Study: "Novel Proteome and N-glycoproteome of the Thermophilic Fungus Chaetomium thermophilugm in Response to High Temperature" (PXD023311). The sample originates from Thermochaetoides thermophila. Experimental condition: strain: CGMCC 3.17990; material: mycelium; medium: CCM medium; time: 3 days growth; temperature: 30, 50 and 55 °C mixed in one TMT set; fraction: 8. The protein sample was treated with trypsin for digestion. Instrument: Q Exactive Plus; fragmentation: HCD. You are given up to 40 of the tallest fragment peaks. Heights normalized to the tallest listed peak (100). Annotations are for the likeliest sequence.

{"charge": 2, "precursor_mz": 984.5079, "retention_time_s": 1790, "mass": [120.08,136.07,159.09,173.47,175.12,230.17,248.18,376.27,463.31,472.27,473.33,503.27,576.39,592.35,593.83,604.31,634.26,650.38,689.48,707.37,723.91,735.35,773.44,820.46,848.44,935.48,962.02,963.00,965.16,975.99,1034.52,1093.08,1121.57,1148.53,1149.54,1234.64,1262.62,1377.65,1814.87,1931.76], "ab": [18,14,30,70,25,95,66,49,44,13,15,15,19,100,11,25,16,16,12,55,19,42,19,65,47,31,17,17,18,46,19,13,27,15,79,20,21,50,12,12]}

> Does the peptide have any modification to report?
Yes: a TMT 6/10/11-plex tag on the N-terminus and a TMT 6/10/11-plex tag on K13.

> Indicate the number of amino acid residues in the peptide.
Length: 13 residues.

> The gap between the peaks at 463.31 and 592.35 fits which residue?
The observed gap, 129.04, agrees with the residue mass of glutamate (E), 129.04.

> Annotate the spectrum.
376.27: y1; 463.31: y2; 592.35: y3; 503.27: b3; 604.31: b4; 735.35: b5; 848.44: b6; 1034.52: b7; 1149.54: b8; 1262.62: b9; 975.99: p-NH3^2+; 159.09: Imm-W; 230.17: cleaved tag

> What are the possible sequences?
(tmt)-DGTTMLWDLNESK(tmt), almost certain

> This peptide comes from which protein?
Putative guanine nucleotide-binding protein (CTHT_0047160, G0S9U0, Chaetomium thermophilum), residues 213 to 225.

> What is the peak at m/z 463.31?
The peak at m/z 463.31 belongs to y2, i.e. the last 2 residues (SK), charge 1+.

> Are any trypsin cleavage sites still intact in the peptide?
Zero missed sites.